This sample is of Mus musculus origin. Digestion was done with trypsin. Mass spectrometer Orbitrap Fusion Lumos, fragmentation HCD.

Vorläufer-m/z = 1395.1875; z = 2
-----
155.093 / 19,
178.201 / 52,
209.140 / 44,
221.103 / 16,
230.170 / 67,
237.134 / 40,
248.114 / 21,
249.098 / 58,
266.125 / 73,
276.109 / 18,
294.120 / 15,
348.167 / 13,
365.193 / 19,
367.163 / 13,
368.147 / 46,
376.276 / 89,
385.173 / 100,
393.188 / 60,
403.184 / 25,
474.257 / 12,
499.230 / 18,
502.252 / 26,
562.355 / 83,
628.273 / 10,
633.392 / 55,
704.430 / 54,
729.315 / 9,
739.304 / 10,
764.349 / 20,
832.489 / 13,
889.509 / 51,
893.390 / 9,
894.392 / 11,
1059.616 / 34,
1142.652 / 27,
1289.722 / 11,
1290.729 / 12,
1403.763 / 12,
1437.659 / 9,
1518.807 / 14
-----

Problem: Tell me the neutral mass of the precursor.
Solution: That works out to 2788.360 Da: (m/z − 1.00728) × 2.

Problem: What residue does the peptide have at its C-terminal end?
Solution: K, lysine.

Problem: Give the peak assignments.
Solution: 376.276: y(1)+ +K(tmt); 562.355: y(2)+ +W; 633.392: y(3)+ +A; 704.430: y(4)+ +A; 832.489: y(5)+ +Q; 889.509: y(6)+ +G; 1059.616: y(8)+ +GL; 266.125: b(2)+ +HQ; 403.184: b(3)+ +H; 502.252: b(4)+ +V; 764.349: b(6)+ +FD; 893.390: b(7)+ +E; 894.392: b(15)++; 1142.652: y(9)-CH4SO+; 1289.722: y(10)-CH4SO+; 1403.763: y(11)-CH4SO+; 248.114: b(2)-H2O+; 249.098: b(2)-NH3+; 385.173: b(3)-H2O+; 474.257: a(4)+; 209.140: int. HV-CO; 237.134: int. HV; 365.193: int. QHV; 499.230: int. HVFD; 230.170: whole tag; 1290.729: y(10)-CH4SO+ isotope

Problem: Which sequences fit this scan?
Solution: HQHVFDETTLNNFM(ox)GLGQAAWK(tmt) (99%)

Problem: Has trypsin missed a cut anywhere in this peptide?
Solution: None were missed.

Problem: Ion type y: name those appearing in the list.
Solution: y1, y2, y3, y4, y5, y6 and y8.

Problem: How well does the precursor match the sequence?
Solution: The calculated value is m/z 1395.1870, and the resulting error is +0.4 ppm.